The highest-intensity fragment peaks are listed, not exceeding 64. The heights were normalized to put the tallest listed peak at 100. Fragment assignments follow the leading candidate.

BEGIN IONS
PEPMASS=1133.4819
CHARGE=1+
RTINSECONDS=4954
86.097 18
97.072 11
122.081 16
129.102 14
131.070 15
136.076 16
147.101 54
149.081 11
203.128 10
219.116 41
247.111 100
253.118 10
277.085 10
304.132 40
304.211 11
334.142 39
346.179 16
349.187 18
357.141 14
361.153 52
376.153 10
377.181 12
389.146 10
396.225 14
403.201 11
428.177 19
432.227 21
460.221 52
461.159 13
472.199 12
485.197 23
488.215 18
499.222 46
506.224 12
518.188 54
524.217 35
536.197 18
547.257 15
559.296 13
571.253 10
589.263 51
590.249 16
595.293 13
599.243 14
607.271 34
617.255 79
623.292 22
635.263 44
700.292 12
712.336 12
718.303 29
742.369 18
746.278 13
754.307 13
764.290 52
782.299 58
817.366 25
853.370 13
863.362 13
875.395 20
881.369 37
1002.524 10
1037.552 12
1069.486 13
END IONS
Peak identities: 136.076 imm Y | 253.118 y2 | 304.132 internal GVM(+15.99) | 334.142 internal M(+15.99)VS | 346.179 internal VM(+15.99)V | 361.153 internal GGVM(+15.99) | 377.181 internal YGGV | 403.201 internal GVM(+15.99)V | 499.222 y4 | 518.188 b5-H2O | 536.197 b5 | 607.271 a6 | 617.255 b6-H2O | 635.263 b6 | 712.336 y7 | 718.303 b7-CH4SO | 754.307 a7 | 764.290 b7-H2O | 782.299 b7 | 817.366 b8-CH4SO | 853.370 a8 | 863.362 b8-H2O | 875.395 y8 | 881.369 b8 | 1069.486 parent-CH4SO
First choice: EEYGGVM(+15.99)VSF - confident, 99%
Elemental formula: C50H72N10O18S
Backbone bonds with an ion: 6 of 9
Species: Homo sapiens
Measured neutral mass: 1132.475 Da
Residues the ladder does not order: S9-F10

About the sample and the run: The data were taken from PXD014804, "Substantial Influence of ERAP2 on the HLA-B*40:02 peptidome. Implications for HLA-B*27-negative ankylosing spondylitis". The sample material stems from Homo sapiens. Sample conditions: strain: HMy2.C1R transfected with HLA-B*40:02; material: B lymphoblastoid cells; extract: HLA class I-bound peptides (W6/32 immunoaffinity, acid elution). Peptides analyzed as is, no protease digest. For these measurements the instrument was Q Exactive and fragmentation was done by HCD.